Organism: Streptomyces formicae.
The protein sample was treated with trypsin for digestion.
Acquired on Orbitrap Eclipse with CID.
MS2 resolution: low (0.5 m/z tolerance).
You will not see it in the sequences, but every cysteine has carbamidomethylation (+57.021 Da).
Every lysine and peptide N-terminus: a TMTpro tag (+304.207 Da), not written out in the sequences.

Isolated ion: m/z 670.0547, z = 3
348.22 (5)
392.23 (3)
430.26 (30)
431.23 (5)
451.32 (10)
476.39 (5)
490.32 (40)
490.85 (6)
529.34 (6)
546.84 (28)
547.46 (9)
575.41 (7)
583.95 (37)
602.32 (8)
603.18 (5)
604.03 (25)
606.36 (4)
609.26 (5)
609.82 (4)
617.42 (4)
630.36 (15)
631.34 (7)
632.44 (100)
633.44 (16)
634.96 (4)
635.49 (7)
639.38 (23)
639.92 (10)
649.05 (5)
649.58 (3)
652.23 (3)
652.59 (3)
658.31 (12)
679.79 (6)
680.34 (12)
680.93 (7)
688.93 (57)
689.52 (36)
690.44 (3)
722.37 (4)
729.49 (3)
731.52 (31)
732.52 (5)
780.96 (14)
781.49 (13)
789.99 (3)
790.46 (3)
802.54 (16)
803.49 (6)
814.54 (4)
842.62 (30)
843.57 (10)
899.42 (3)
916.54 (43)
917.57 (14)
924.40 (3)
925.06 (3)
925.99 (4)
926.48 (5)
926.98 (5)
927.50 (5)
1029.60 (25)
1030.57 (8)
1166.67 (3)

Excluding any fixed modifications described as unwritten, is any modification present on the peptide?
No, none.

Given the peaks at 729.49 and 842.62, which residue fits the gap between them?
The interval measures 113.13 and matches leucine or isoleucine (L/I), residue mass 113.08.

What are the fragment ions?
y4: 430.26
y5 +V: 529.34
y6 +T: 630.36
y7 +T: 731.52
y8 +A: 802.54
y9 +N: 916.54
y10 +L: 1029.60
y11 +H: 1166.67
y11 2+: 583.95
y13 2+ +PL: 688.93
b3 +VID: 632.44
b4 +P: 729.49
b5 +L: 842.62
b6 2+ +H: 490.32
b7 2+ +L: 546.84
b8 2+ +N: 604.03
b9 2+ +A: 639.38
b12 2+ +TTV: 789.99
b12-H2O 2+: 780.96
a5: 814.54
y4 iso1: 431.23
y6 iso1: 631.34
b3 iso1: 633.44
y7 iso1: 732.52
y8 iso1: 803.49
b5 iso1: 843.57
y10 iso1: 1030.57

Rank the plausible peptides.
- VIDPLHLNATTVPGTR (confidence 99%)

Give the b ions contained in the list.
b3, b4, b5, b6, b7, b8, b9 and b12.

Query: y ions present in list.
y4, y5, y6, y7, y8, y9, y10, y11 and y13.